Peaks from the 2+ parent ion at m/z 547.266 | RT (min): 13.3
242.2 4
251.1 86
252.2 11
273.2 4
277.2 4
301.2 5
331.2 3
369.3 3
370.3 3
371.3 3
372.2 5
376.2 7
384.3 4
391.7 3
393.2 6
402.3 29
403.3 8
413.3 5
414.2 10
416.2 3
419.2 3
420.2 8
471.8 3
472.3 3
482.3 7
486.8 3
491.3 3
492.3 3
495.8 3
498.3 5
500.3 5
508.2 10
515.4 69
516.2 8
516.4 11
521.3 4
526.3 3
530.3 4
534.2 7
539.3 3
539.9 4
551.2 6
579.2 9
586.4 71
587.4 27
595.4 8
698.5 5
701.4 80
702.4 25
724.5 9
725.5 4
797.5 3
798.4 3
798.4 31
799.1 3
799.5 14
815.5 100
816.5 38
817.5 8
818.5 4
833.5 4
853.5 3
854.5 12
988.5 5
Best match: DYNDAINIR 0.99
Modifications: none; Theoretical neutral mass: 1092.5200 Da; Bonds covered: 5 of 8; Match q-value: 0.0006; Protein match: Ypt/Rab-type GTPase YPT7 (YPT7, P32939); Protein positions: 190-198; Measured neutral mass: 1092.517 Da; Specificity: one end was not made by the enzyme
Assignments:
251.1 → a2
376.2 → b3-NH3
384.3 → y3-H2O
393.2 → b3
402.3 → y3
403.3 → y3 13C
498.3 → y4-NH3
508.2 → b4
515.4 → y4
516.2 → y4 13C
551.2 → a5
579.2 → b5
586.4 → y5
587.4 → y5 13C
701.4 → y6
702.4 → y6 13C
797.5 → y7-H2O
798.4 → y7-NH3
815.5 → y7
816.5 → y7 13C

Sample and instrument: The sample was taken from Saccharomyces cerevisiae. Vacuoles isolated from stationary-phase yeast cells; label-free LC-MS/MS acquired on Orbitrap Eclipse and timsTOF Pro for cross-validation. Sample details: strain: BY4741; material: isolated vacuoles; genotype: wild type; time: stationary phase. The enzyme used for digestion was trypsin. MS2 resolution: low (0.5 m/z tolerance).